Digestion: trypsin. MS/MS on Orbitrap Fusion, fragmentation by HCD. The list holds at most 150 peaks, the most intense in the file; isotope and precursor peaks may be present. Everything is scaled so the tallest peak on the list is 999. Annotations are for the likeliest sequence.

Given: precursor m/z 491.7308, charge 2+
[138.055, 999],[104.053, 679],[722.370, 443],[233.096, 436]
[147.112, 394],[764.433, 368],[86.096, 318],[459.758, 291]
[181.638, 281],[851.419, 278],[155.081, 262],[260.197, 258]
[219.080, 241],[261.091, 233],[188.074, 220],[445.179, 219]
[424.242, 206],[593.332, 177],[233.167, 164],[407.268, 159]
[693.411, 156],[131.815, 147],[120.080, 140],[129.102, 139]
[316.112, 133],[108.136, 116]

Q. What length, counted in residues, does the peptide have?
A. Residues: 8.

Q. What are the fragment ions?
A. [(147.112, "y1"), (260.197, "y2"), (407.268, "y3"), (593.332, "y5"), (722.370, "y6"), (851.419, "y7"), (261.091, "b2"), (129.102, "y1-H2O"), (233.096, "a2"), (316.112, "internal EEG"), (86.096, "imm(L/I)"), (104.053, "imm(M)"), (120.080, "imm(F)")]

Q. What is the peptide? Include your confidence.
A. MEEGEFLK
ID confidence: 99%
Close rivals: none